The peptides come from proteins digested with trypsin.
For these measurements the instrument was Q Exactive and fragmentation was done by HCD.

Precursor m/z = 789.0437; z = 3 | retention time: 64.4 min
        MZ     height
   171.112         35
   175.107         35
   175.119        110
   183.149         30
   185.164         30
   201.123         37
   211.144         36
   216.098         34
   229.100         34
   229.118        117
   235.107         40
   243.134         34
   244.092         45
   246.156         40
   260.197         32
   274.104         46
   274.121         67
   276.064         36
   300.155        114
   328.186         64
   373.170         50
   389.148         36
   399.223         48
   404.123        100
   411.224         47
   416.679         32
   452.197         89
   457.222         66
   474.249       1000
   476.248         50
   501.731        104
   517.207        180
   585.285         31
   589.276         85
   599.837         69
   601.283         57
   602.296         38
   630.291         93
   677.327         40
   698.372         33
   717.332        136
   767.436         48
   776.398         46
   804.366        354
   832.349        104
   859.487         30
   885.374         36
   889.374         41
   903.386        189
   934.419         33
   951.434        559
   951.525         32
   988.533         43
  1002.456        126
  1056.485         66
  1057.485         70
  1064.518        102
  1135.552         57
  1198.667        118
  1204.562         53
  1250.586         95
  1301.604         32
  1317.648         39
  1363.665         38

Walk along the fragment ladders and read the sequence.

The neutral mass calculated from the precursor m/z 789.0437 and charge 3+ is 2364.109 Da.

The y series is read from the C-terminus and starts from water plus a proton (19.018):
y1 175.119: +156.101 = R
y2 246.156: +71.037 = A
y4 474.249: +228.093 = a gap (could be D + L/I, or E + V, or M + P, or N + N, in either order)
y5 589.276: +115.027 = D
y7 804.366: +215.090 = a gap (could be N + T, or Q + S, in either order)
y8 951.434: +147.068 = F
y9 1064.518: +113.084 = L/I
y10 1135.552: +71.034 = A
y11 1250.586: +115.034 = D
y12 1363.665: +113.079 = L/I
End of the y ladder to MH+: 1001.45 = a gap, left open

b ladder (N-terminus first), start = proton (1.007):
b2 274.121: +273.114 = a gap (could be C(+57.02) + L/I, or S + W, in either order)
b3 389.148: +115.027 = D
b4 517.207: +128.059 = Q
b5 630.291: +113.084 = L/I
b7 832.349: +202.058 = a gap (could be A + M, or D + S, in either order)
b8 903.386: +71.037 = A
b9 1002.456: +99.070 = V
b(n) 1301.604: +299.148 = a gap (could be L/I + W, in either order)

So far the sequence reads [gap 273.114]DQL[gap 202.058]AVLDALF[gap 215.090]D[gap 228.093]AR, with masses in place of the unread parts. Each L may be isoleucine.

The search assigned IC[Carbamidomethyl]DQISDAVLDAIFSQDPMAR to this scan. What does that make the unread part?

- IC[Carbamidomethyl]: calculated 273.115, observed 273.114
- SD: calculated 202.059, observed 202.058
- SQ: calculated 215.091, observed 215.090
- PM: calculated 228.093, observed 228.093
Total: 2364.109 Da calculated, 2364.109 Da from the precursor.

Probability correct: 99%
Matched peaks:
  171.11 internal AV
  175.12 y(1)
  201.12 internal IS
  216.10 internal SQ
  229.10 internal PM
  229.12 y(4)-NH3 2+
  235.11 internal FS
  244.09 internal DQ
  246.16 y(2)
  274.10 internal SDA
  274.12 b(2)
  276.06 internal C[Carbamidomethyl]D
  300.16 internal LDA
  328.19 internal VLD
  373.17 internal SDAV
  389.15 b(3)
  399.22 internal DAVL
  404.12 internal C[Carbamidomethyl]DQ
  457.22 y(4)-NH3
  474.25 y(4)
  476.25 internal IFSQ
  517.21 b(4)
  589.28 y(5)
  602.30 a(5)
  630.29 b(5)
  804.37 y(7)
  832.35 b(7)
  885.37 b(8)-H2O
  903.39 b(8)
  951.43 y(8)
  1002.46 b(9)
  1064.52 y(9)
  1135.55 y(10)
  1250.59 y(11)
  1301.60 b(12)
  1363.67 y(12)